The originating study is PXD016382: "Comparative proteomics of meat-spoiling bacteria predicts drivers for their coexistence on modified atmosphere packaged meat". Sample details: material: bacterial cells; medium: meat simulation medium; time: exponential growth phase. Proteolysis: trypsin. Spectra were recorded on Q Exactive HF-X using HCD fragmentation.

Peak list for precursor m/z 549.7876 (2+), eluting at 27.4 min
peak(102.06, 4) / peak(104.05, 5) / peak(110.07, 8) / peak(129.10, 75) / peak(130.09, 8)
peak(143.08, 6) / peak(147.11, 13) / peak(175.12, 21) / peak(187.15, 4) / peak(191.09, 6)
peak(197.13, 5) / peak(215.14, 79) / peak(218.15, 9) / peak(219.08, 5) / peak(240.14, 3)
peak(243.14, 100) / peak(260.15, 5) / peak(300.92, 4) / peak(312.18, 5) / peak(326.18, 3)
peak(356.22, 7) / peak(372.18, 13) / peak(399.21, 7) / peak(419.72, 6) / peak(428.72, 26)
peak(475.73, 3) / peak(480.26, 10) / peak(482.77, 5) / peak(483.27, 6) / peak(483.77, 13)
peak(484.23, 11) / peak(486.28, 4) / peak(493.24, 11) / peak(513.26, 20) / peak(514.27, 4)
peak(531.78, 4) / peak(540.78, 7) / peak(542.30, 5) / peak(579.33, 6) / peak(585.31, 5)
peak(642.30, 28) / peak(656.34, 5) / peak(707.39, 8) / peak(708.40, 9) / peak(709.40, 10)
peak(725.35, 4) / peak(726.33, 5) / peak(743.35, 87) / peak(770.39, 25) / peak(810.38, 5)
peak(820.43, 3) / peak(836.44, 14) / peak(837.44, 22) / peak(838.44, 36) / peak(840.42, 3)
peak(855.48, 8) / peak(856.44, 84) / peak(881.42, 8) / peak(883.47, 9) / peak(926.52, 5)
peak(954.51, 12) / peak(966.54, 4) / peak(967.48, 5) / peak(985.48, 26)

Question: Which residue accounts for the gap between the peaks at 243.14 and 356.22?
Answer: Observed 113.08, residue mass 113.08, matched to leucine or isoleucine (L/I).

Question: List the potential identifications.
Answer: IEITENSHR
Conf.: secure, 99%
Not ruled out: none

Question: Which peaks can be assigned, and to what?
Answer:
imm. E 102.06
imm. H 110.07
y1 175.12
a2 215.14
b2 243.14
y2 312.18
b3 356.22
y6²⁺ 372.18
y3 399.21
y7-H2O²⁺ 419.72
y7²⁺ 428.72
y8-H2O²⁺ 484.23
y8²⁺ 493.24
y4 513.26
precursor-H2O²⁺ 540.78
y5 642.30
y6-H2O 725.35
y6-NH3 726.33
y6 743.35
y7 856.44
y8 985.48
Likely interfering peptide: MKEQVAAYR (2+, m/z 548.29): b2 260.15, y4 480.26, y5 579.33, y6 707.39, y7 836.44